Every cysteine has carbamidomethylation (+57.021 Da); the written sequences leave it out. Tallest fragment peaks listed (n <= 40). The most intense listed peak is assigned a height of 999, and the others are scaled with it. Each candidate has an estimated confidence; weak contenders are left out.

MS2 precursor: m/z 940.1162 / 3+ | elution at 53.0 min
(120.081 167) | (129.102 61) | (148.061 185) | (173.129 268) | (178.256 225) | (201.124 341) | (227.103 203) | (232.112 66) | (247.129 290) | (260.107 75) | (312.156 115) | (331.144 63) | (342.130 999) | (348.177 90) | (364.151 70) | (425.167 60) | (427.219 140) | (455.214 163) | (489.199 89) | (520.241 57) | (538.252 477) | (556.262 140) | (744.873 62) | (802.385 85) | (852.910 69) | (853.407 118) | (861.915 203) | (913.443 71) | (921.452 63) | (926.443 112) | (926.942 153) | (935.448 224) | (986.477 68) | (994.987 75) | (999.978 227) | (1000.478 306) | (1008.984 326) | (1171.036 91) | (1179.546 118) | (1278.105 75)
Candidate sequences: {"QMAKDKVSLTCMITDFFPEDITVE": 0.90}
PTMs: only the fixed ones; Intensity explained: 79%; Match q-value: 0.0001; Precursor neutral mass: 2817.327 Da
Annotation:
120.081	Imm-F
148.061	y1
173.129	int(SL-CO)
201.124	int(SL)
227.103	int(PE)
232.112	a2
247.129	y2
260.107	b2
331.144	b3
342.130	int(PED)
348.177	y3
364.151	int(TDF)
455.214	int(PEDI)
489.199	int(FPED)
556.262	int(PEDIT)
744.873	b13-H2O 2+
802.385	y7
852.910	b15-H2O 2+
853.407	b15-NH3 2+
861.915	b15 2+
926.443	b16-H2O 2+
926.942	b16-NH3 2+
935.448	b16 2+
999.978	b17-H2O 2+
1000.478	b17-NH3 2+
1008.984	b17 2+
1171.036	b20-NH3 2+
1179.546	b20 2+
1278.105	b22-NH3 2+

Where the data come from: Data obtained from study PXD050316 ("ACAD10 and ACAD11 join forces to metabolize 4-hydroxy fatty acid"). The sample derives from Homo sapiens. HA/SBP-tagged ACAD10 affinity-purified from HepG2 lysate with anti-HA or streptavidin beads; S-Trap digestion with trypsin/LysC; nano-LC reversed-phase C18 gradient; Orbitrap Fusion Lumos DDA with HCD, Orbitrap MS1/MS2; Proteome Discoverer Sequest search. Conditions of this sample: material: cell lysate affinity pull-down; extract: anti-HA pull-down. Instrument and fragmentation method: Orbitrap Fusion Lumos, HCD.